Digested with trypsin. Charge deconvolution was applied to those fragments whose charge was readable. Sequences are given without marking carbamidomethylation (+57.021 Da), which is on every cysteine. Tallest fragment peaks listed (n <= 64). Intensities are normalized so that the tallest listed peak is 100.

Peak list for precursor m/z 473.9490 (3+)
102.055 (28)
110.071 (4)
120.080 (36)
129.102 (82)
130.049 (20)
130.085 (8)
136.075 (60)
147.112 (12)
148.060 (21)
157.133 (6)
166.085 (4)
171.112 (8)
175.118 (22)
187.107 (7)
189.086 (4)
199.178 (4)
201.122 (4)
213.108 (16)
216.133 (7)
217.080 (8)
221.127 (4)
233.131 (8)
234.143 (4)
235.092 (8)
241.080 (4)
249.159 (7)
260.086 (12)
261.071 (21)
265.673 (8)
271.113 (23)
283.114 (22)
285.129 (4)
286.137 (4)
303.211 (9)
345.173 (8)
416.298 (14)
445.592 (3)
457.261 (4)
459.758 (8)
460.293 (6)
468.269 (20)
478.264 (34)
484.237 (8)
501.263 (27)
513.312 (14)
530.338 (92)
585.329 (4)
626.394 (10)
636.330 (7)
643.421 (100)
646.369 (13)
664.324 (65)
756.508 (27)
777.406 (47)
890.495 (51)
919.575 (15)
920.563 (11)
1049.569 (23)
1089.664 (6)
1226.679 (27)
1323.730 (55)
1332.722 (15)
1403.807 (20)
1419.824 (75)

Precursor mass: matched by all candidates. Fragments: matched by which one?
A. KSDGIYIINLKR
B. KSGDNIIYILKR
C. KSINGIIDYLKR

Choose A, KSDGIYIINLKR.

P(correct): 0.99
Marked peaks:
136.08  Y immonium
166.09  b3^2
171.11  int GI
175.12  y1
216.13  b2
260.09  int SDG
265.67  y4^2
286.14  int DGI
303.21  y2
416.30  y3
460.29  y7^2
468.27  precursor-17^3
484.24  b5-17
501.26  b5
513.31  y4-17
530.34  y4
626.39  y5-17
636.33  a6
643.42  y5
646.37  y11^2
664.32  b6
756.51  y6
777.41  b7
890.50  b8
919.58  y7
1089.66  y9
1419.82  precursor